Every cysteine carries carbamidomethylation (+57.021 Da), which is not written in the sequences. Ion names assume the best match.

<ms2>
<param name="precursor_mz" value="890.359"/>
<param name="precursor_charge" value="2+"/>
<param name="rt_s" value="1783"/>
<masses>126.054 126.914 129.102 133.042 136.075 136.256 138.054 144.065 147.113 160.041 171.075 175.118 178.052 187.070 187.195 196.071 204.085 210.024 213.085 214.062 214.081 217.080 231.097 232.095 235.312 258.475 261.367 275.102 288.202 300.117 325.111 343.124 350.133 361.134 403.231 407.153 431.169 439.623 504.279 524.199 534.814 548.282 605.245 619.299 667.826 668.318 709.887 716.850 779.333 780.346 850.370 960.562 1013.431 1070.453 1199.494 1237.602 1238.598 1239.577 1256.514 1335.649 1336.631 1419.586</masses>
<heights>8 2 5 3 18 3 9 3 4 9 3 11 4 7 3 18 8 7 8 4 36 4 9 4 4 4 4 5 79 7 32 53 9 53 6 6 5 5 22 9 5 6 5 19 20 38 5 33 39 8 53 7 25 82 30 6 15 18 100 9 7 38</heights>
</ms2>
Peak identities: 175.118 [y1], 288.202 [y2], 403.231 [y3], 504.279 [y4], 619.299 [y5], 779.333 [y6], 850.370 [y7], 1013.431 [y8], 1070.453 [y9], 1199.494 [y10], 1256.514 [y11], 1419.586 [y12], 232.095 [b2], 361.134 [b3], 524.199 [b4], 214.081 [b2-H2O], 343.124 [b3-H2O], 187.070 [int(GE)], 213.085 [int(TE-H2O)], 217.080 [int(DT)], 231.097 [int(TE)], 350.133 [int(EYG)], 407.153 [int(YGEG)], 133.042 [immonium C(cam)], 136.075 [immonium Y]
Plausible peptides:
#1 (carb)-STEYGEGYACDTDLR (prob. 0.90)
Mods: carbamylation on the N-terminus; Calculated monoisotopic mass: 1778.7054 Da; Precursor neutral mass: 1778.703 Da; Order not shown by the fragments: S1-T2

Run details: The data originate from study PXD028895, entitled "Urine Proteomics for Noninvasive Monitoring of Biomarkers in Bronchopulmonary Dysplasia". The sample was obtained from Homo sapiens. Recorded for this sample: material: urine; time: within 72 hours of birth; extract: MStern Blotting tryptic digest. Enzyme: trypsin. These are HCD spectra acquired on Q Exactive.